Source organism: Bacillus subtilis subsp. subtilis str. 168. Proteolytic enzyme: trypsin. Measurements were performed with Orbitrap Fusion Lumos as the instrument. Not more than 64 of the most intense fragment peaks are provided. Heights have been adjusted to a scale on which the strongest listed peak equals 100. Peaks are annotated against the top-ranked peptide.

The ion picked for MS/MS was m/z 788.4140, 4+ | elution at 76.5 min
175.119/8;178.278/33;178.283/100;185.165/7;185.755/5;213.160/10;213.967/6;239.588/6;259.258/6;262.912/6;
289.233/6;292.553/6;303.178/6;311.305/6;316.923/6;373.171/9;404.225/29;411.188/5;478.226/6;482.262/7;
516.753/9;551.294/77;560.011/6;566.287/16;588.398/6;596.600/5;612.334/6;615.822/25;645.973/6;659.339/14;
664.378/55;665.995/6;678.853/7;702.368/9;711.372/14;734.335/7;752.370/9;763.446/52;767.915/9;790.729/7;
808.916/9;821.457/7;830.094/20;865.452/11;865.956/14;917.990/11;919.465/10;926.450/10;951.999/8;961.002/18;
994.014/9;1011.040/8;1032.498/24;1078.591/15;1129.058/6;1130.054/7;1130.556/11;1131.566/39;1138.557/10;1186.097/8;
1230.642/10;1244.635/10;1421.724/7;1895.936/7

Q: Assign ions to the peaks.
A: y1 = 175.12 | y2 = 303.18 | y3 = 404.23 | y4 = 551.29 | y5 = 664.38 | y6 = 763.45 | y9 = 1078.59 | y12^2 = 711.37 | y13^2 = 767.92 | y17^2 = 961.00 | b9 = 1032.50 | b9^2 = 516.75 | b10 = 1131.57 | b10^2 = 566.29 | b11 = 1230.64 | b11^2 = 615.82 | b12^2 = 659.34 | b14^2 = 752.37 | b15^2 = 808.92 | b16^2 = 865.45 | y12-H2O^2 = 702.37 | y17-H2O^2 = 952.00 | b21-H2O^2 = 1129.06 | b22-NH3^2 = 1186.10 | int IV-CO = 185.17 | int IV = 213.16 | int KED = 373.17 | b16^2 13C = 865.96

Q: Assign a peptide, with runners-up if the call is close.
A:
1) GINLKEDDFVVSGEILQQSDSIVLFTQR: almost certain

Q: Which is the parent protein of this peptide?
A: DNA topoisomerase 4 subunit A (parC, Q45066), residues 685 to 712.

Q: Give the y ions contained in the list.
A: y1, y2, y3, y4, y5, y6, y9, y12, y13 and y17.

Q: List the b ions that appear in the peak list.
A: b9, b10, b11, b12, b14, b15 and b16.

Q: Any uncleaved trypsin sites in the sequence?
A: 1 found, after K5.